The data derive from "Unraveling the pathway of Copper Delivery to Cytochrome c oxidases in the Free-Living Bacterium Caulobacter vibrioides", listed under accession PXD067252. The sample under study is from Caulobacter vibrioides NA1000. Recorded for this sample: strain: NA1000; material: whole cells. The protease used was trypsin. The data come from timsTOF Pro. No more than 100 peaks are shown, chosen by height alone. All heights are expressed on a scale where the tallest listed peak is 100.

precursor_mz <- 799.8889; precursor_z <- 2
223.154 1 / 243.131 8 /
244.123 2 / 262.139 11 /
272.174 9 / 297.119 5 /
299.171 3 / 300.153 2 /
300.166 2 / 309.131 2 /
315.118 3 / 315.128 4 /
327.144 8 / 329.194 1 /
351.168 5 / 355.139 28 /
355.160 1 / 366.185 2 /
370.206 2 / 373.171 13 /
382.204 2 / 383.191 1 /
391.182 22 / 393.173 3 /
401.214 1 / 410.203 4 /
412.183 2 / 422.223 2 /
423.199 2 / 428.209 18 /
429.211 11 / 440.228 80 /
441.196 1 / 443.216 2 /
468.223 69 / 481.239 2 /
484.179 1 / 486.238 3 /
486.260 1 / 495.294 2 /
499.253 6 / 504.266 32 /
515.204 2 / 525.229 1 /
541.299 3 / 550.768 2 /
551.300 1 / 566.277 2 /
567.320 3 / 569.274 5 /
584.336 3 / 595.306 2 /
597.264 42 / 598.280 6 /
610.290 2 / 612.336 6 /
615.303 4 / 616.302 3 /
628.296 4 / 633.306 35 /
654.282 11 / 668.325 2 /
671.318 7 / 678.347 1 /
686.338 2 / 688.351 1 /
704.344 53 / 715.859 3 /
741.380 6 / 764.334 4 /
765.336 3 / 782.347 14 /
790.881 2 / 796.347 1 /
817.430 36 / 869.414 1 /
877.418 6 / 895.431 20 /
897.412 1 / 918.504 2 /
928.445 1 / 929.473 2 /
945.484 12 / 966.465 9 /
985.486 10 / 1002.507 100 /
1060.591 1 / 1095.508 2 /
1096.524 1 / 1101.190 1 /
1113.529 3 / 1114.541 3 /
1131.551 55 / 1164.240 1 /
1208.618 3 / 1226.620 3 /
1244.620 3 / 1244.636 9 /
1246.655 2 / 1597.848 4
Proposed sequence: [Gln->pyro-Glu]-QGWIEGQIAEIEDK [firm]
Modified residues: cyclisation to pyroglutamate on the N-terminus | Share of listed intensity explained: 82% | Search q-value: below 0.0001
Assignments: 262.139 = y2 | 297.119 = EGQ-H2O internal | 299.171 = GQI internal | 300.153 = IEG internal | 315.128 = EGQ internal | 327.144 = a3 | 355.139 = b3 | 370.206 = GQIA internal | 373.171 = y3-H2O | 391.182 = y3 | 429.211 = WIE internal | 440.228 = a4 | 443.216 = AEIE internal | 468.223 = b4 | 486.260 = y4-H2O | 504.266 = y4 | 566.277 = y10 2+ | 569.274 = a5 | 597.264 = b5 | 615.303 = y5-H2O | 616.302 = y5-H2O iso1 | 633.306 = y5 | 654.282 = b6 | 686.338 = y6-H2O | 704.344 = y6 | 715.859 = y12 2+ | 764.334 = b7-H2O | 765.336 = b7-H2O iso1 | 782.347 = b7 | 790.881 = prec-H2O 2+ | 817.430 = y7 | 877.418 = b8-H2O | 895.431 = b8 | 945.484 = y8 | 966.465 = b9 | 985.486 = y9-NH3 | 1002.507 = y9 | 1095.508 = b10 | 1113.529 = y10-H2O | 1114.541 = y10-H2O iso1 | 1131.551 = y10 | 1226.620 = y11-H2O | 1244.636 = y11